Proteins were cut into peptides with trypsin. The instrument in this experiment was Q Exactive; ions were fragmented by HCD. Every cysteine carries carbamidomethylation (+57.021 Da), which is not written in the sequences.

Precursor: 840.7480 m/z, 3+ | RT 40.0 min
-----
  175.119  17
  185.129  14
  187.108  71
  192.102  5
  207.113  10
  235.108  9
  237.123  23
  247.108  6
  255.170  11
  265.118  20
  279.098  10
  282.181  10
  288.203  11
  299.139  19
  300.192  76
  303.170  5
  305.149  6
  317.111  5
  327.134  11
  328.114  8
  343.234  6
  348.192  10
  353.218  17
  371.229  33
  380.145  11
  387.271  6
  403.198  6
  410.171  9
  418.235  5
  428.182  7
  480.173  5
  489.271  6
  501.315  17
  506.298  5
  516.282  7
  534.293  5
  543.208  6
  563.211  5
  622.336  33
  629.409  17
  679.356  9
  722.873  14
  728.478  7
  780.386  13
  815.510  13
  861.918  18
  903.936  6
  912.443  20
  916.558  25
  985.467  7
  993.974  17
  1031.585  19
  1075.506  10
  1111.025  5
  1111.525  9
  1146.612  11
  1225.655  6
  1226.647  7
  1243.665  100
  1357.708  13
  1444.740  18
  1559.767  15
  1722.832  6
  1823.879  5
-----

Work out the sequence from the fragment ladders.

Precursor neutral mass is 2519.222 Da (m/z 840.7480, charge state 3+).

Reading from the C-terminal end, the y series starts at water plus a proton (19.018):
y1 175.119: +156.101 = R
y2 288.203: +113.084 = L/I
y3 387.271: +99.068 = V
y4 501.315: +114.044 = N
y5 629.409: +128.094 = K
y6 728.478: +99.069 = V
y7 815.510: +87.032 = S
y8 916.558: +101.048 = T
y9 1031.585: +115.027 = D
y10 1146.612: +115.027 = D
y11 1243.665: +97.053 = P
y12 1357.708: +114.043 = N
y13 1444.740: +87.032 = S
y14 1559.767: +115.027 = D
y15 1722.832: +163.065 = Y
y16 1823.879: +101.047 = T
Last y ion to MH+: 696.35 = an unassigned stretch

The b series goes from the N-terminus, and its starting value is a proton (1.007):
b2 187.108: +186.101 = a gap that could be S + V
b3 300.192: +113.084 = L/I
b4 371.229: +71.037 = A
b5 534.293: +163.064 = Y

Between the cleavages of b 534.293 and y 1823.879, by the precursor mass: 163.06 = Y

Combined: (186.101 Da)LAYYTYDSNPDDTSVKNVLR. These steps give only the mass of each gap. L = Leu or Ile.

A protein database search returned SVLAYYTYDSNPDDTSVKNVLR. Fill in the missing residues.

SV accounts for the 186.101 gap (calc. 186.100).
Its calculated mass is 2519.218 Da, and the precursor gives 2519.222.

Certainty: 0.99
Marked peaks: y1+ 175.119 | internal-LA 185.129 | b2+ 187.108 | internal-AY-CO 207.113 | internal-AY 235.108 | internal-YT-CO 237.123 | internal-YT-H2O 247.108 | internal-YT 265.118 | internal-YD 279.098 | b3-H2O+ 282.181 | y2+ 288.203 | internal-YY-CO 299.139 | b3+ 300.192 | internal-DSN 317.111 | internal-YY 327.134 | internal-PDD 328.114 | a4+ 343.234 | internal-LAY 348.192 | b4-H2O+ 353.218 | b4+ 371.229 | internal-TYD 380.145 | y3+ 387.271 | internal-YYT-H2O 410.171 | internal-YYT 428.182 | internal-YDSN 480.173 | y4+ 501.315 | a5+ 506.298 | b5-H2O+ 516.282 | b5+ 534.293 | internal-YTYD 543.208 | y11++ 622.336 | y5+ 629.409 | y12++ 679.356 | y13++ 722.873 | y6+ 728.478 | y14++ 780.386 | y7+ 815.510 | y15++ 861.918 | y16-NH3++ 903.936 | y16++ 912.443 | y8+ 916.558 | y17-NH3++ 985.467 | y17++ 993.974 | y9+ 1031.585 | y18++ 1075.506 | y19++ 1111.025 | y19++ 13C 1111.525 | y10+ 1146.612 | y11-H2O+ 1225.655 | y11-NH3+ 1226.647 | y11+ 1243.665 | y12+ 1357.708 | y13+ 1444.740 | y14+ 1559.767 | y15+ 1722.832 | y16+ 1823.879